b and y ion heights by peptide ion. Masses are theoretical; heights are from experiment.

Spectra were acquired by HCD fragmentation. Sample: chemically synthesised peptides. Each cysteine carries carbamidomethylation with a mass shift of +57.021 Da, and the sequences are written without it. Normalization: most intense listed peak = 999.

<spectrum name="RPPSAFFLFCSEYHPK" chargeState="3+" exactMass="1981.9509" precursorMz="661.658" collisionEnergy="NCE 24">
<mz_array>147.113 244.166 254.161 272.648 328.679 380.685 381.224 402.214 458.756 460.700 509.283 532.290 534.234 544.288 590.776 612.305 655.821 656.352 664.311 673.330 720.342 737.845 760.362 801.874 803.420 870.404 913.932 916.504 918.930 920.393 1063.572 1067.462 1180.546 1223.603 1327.614 1439.678 1602.741</mz_array>
<intensity_array>60 619 20 10 80 90 140 480 859 440 110 519 619 250 220 150 40 709 90 210 70 10 819 50 999 380 50 989 20 949 300 679 120 30 20 10 30</intensity_array>
<ion>"y_1" "y_2" "b_2" "y_4++" "b_6++" "y_6++" "y_3" "b_7++" "b_8++" "y_7++" "b_5" "b_9++" "y_8++" "y_4" "y_9++" "b_10++" "b_11++" "b_6" "y_10++" "y_5" "b_12++" "y_11++" "y_6" "b_13++" "b_7" "b_14++" "y_15++" "b_8" "b_15++" "y_7" "b_9" "y_8" "y_9" "b_10" "y_10" "b_12" "b_13"</ion>
</spectrum>

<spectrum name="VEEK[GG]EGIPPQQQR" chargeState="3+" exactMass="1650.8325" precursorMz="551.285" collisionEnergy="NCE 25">
<mz_array>229.118 328.677 358.161 377.204 450.227 498.753 559.295 656.347 712.368 729.341 753.400 786.363 899.447</mz_array>
<intensity_array>50 40 10 999 20 10 10 150 20 20 310 40 200</intensity_array>
<ion>"b_2" "y_5++" "b_3" "y_6++" "b_7++" "b_8++" "y_4" "y_5" "y_11++" "b_5" "y_6" "b_6" "b_7"</ion>
</spectrum>

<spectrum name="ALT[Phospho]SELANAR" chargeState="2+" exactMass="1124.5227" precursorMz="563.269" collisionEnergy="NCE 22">
<mz_array>175.119 185.128 246.156 337.185 360.199 366.142 431.236 453.174 471.208 527.750 544.320 582.217 673.363 695.301 760.395 766.338 880.381 941.409</mz_array>
<intensity_array>90 639 130 110 370 430 759 80 80 170 999 310 599 110 699 70 40 759</intensity_array>
<ion>"y_1" "b_2" "y_2" "y_6++" "y_3" "b_3" "y_4" "b_4" "y_8++" "y_9++" "y_5" "b_5" "y_6" "b_6" "y_7" "b_7" "b_8" "y_8"</ion>
</spectrum>

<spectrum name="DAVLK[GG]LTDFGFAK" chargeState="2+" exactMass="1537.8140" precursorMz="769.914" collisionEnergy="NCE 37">
<mz_array>147.113 187.071 218.150 286.140 365.218 399.224 422.240 569.308 570.806 627.348 641.362 684.335 785.383 898.467 1140.605 1253.689 1352.757</mz_array>
<intensity_array>190 779 300 789 180 70 340 629 90 60 50 300 719 999 420 230 20</intensity_array>
<ion>"y_1" "b_2" "y_2" "b_3" "y_3" "b_4" "y_4" "y_5" "y_9++" "y_10++" "b_5" "y_6" "y_7" "y_8" "y_9" "y_10" "y_11"</ion>
</spectrum>

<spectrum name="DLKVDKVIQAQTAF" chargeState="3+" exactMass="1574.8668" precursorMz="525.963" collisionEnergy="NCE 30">
<mz_array>166.086 229.118 237.123 357.213 456.282 520.311 555.830 571.309 619.859 670.383 674.385 705.901 798.472 911.556 1110.652</mz_array>
<intensity_array>999 40 100 40 110 90 130 80 130 110 40 60 80 60 40</intensity_array>
<ion>"y_1" "b_2" "y_2" "b_3" "b_4" "b_9++" "b_10++" "b_5" "b_11++" "b_12++" "y_12++" "b_13++" "b_7" "b_8" "b_10"</ion>
</spectrum>

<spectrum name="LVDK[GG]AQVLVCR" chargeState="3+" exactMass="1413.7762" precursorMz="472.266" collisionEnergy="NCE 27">
<mz_array>175.119 213.160 274.155 321.184 328.187 335.150 385.214 434.218 434.748 544.306 547.302 570.325 601.819 641.362 646.370 651.353 769.420 774.429 845.466 868.489</mz_array>
<intensity_array>100 270 90 30 30 250 70 739 40 90 999 40 240 100 569 120 230 180 280 190</intensity_array>
<ion>"y_1" "b_2" "y_4++" "b_5++" "b_3" "y_2" "b_6++" "y_3" "b_7++" "y_8++" "y_4" "b_4" "y_9++" "b_5" "y_5" "y_10++" "b_6" "y_6" "y_7" "b_7"</ion>
</spectrum>

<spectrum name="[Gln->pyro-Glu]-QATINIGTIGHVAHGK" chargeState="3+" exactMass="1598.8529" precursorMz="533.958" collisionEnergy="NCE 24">
<mz_array>183.076 204.134 284.124 341.193 353.193 397.208 409.735 412.230 460.259 488.770 511.251 545.312 594.822 602.333 624.335 658.875 705.379 709.399 818.463 976.532</mz_array>
<intensity_array>20 20 60 10 20 100 30 10 40 619 70 340 10 999 100 150 40 40 10 30</intensity_array>
<ion>"b_2" "y_2" "b_3" "y_3" "y_7++" "b_4" "y_8++" "y_4" "y_9++" "y_10++" "b_5" "y_11++" "b_12++" "y_12++" "b_6" "y_13++" "y_7" "y_14++" "y_8" "y_10"</ion>
</spectrum>